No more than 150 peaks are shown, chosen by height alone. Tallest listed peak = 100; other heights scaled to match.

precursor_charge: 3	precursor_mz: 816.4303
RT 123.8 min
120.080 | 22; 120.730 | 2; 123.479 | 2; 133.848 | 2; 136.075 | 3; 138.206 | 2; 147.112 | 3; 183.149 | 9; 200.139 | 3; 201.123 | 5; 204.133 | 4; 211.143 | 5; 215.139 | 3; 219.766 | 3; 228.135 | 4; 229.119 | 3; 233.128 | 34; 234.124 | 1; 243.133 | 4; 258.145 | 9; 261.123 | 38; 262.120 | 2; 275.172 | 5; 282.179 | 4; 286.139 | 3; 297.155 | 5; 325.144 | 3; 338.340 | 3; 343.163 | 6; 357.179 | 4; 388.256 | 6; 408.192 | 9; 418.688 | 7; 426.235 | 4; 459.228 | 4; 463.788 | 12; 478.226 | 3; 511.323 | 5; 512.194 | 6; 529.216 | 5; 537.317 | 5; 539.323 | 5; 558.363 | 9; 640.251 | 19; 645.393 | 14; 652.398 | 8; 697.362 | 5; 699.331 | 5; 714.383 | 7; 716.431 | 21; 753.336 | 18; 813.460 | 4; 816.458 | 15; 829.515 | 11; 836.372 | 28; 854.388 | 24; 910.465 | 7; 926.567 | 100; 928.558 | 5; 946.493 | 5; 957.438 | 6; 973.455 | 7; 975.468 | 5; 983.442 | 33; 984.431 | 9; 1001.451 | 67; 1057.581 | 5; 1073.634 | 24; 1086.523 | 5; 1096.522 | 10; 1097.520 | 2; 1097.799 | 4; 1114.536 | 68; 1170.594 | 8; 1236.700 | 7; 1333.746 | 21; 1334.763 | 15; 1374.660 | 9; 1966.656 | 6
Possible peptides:
  C(+57.02)VDHQITFIPYFPLASGILAGK 99%
Calculated mass: 2446.2719 Da; Precursor error: -1.2 ppm; Share of listed intensity explained: 78%; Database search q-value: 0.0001
Fragment assignments: 147.112 y1, 204.133 y2, 275.172 y3, 388.256 y4, 558.363 y6, 645.393 y7, 716.431 y8, 829.515 y9, 926.567 y10, 463.788 y10++, 1073.634 y11, 537.317 y11++, 1236.700 y12, 1333.746 y13, 512.194 b4, 640.251 b5, 753.336 b6, 854.388 b7, 1001.451 b8, 1114.536 b9, 1374.660 b11, 258.145 y3-NH3, 836.372 b7-H2O, 418.688 b7-H2O++, 983.442 b8-H2O, 984.431 b8-NH3, 1096.522 b9-H2O, 973.455 a8, 183.149 int(IP-CO), 211.143 int(IP), 215.139 int(IT), 233.128 int(PY-CO), 261.123 int(PY), 408.192 int(PYF), 426.235 int(PLASG), 539.323 int(PLASGI), 120.080 immonium F, 136.075 immonium Y, 1097.520 b9-H2O iso1

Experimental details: In terms of species, the sample is from Staphylococcus aureus. Protein digestion was performed with trypsin. Note that the instrument was Orbitrap Fusion Lumos.